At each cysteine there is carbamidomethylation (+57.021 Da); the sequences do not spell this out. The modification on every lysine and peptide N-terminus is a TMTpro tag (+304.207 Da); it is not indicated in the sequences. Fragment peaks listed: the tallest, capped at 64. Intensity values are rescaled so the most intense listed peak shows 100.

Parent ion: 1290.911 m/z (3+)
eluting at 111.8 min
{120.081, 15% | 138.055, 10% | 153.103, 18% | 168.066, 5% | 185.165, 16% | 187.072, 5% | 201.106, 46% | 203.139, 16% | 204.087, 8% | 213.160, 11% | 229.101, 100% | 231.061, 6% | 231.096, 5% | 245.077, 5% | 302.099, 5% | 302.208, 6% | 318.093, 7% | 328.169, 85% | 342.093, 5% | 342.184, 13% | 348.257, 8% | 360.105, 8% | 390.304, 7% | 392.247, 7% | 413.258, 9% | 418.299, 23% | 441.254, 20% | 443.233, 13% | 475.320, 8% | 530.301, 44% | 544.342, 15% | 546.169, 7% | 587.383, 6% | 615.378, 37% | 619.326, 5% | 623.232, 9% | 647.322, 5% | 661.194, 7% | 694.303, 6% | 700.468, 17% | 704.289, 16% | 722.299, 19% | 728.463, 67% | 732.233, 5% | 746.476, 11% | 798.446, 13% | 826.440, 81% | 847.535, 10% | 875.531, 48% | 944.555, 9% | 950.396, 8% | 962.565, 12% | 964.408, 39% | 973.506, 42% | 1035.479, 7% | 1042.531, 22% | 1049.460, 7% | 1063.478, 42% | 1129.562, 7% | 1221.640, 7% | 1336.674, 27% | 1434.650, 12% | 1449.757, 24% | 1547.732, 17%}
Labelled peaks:
| m/z | ion |
|---|---|
| 203.139 | y2 |
| 302.208 | y3 |
| 530.301 | y5 |
| 418.299 | b1 |
| 475.320 | b2 |
| 826.440 | b5 |
| 973.506 | b6 |
| 1434.650 | b11 |
| 1547.732 | b12 |
| 544.342 | b3-H3PO4 |
| 615.378 | b4-H3PO4 |
| 728.463 | b5-H3PO4 |
| 875.531 | b6-H3PO4 |
| 962.565 | b7-H3PO4 |
| 1042.531 | b7-H2O |
| 1129.562 | b8-H2O |
| 1221.640 | b10-H3PO4 |
| 1336.674 | b11-H3PO4 |
| 1449.757 | b12-H3PO4 |
| 390.304 | a1 |
| 798.446 | a5 |
| 185.165 | internal VI-CO |
| 187.072 | internal GE |
| 201.106 | internal PM-CO |
| 213.160 | internal VI |
| 229.101 | internal PM |
| 231.061 | internal DD |
| 245.077 | internal ED |
| 302.099 | internal GED |
| 318.093 | internal SDD |
| 328.169 | internal VPM |
| 342.093 | internal EDD-H2O |
| 342.184 | internal PMI |
| 360.105 | internal EDD |
| 441.254 | internal PMVI |
| 443.233 | internal PMIT |
| 647.322 | internal PMITGF |
| 120.081 | immonium F |
Top candidate: LGS(ph)AIFSSGDDLGEDDEDAPMITGFSDDVPMVIA
Certainty: 0.90
Other contenders: none in contention
Modifications: phosphorylation on S3
Share of listed intensity explained: 75%
Bond coverage: 9 of 33
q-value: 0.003
Protein: Sortilin-related receptor (Sorl1, P0DSP1)
Taxon: Rattus norvegicus
Observed mass: 3869.711 Da

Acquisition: Source organism: Rattus norvegicus. Sample conditions: material: hippocampus; time: young adult (8 weeks old at start); tmt mix: ethanol gavage and water gavage rats; fraction: 11. Proteolytic enzyme: trypsin. Instrument of acquisition: Q Exactive HF.